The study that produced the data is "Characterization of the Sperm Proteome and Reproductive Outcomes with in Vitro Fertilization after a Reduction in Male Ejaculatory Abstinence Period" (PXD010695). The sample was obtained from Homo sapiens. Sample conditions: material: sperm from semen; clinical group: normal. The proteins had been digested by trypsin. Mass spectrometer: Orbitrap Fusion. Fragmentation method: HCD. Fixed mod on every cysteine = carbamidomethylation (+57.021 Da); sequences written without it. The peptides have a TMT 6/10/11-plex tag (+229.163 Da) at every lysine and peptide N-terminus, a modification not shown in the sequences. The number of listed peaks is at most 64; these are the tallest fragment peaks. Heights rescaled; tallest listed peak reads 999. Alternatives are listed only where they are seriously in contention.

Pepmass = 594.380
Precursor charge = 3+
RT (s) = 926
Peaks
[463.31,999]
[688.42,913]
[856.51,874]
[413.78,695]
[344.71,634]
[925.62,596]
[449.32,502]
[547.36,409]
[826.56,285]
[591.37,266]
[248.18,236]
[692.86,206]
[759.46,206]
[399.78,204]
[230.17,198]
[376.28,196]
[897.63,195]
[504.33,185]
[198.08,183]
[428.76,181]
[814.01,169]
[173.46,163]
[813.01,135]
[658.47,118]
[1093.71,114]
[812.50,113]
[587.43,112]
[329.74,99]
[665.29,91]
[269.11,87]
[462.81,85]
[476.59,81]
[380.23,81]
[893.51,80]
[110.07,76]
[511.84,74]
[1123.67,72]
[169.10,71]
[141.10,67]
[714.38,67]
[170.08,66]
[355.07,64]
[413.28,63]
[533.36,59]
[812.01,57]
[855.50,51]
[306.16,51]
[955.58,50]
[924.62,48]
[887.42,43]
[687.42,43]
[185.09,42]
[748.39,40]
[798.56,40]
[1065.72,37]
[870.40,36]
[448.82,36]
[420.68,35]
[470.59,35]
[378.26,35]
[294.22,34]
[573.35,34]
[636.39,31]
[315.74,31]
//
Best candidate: KAPAVPAPSQK [99%]
Elemental formula: C73[13C]12H144N17[15N]3O20
Theoretical neutral mass: 1780.1179 Da
Backbone bonds with an ion: 10 of 10
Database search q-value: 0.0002
Residues the ladder does not order: none
Peak identities: [(376.28, "y1"), (504.33, "y2"), (591.37, "y3"), (688.42, "y4"), (344.71, "y4^2+"), (759.46, "y5"), (380.23, "y5^2+"), (856.51, "y6"), (428.76, "y6^2+"), (955.58, "y7"), (1123.67, "y9"), (587.43, "b1"), (294.22, "b1^2+"), (658.47, "b2"), (329.74, "b2^2+"), (378.26, "b3^2+"), (826.56, "b4"), (413.78, "b4^2+"), (925.62, "b5"), (463.31, "b5^2+"), (511.84, "b6^2+"), (1093.71, "b7"), (547.36, "b7^2+"), (573.35, "y3-18"), (798.56, "a4"), (897.63, "a5"), (1065.72, "a7"), (141.10, "internal-AP-28"), (169.10, "internal-AP"), (185.09, "internal-PS"), (230.17, "cleaved tag")]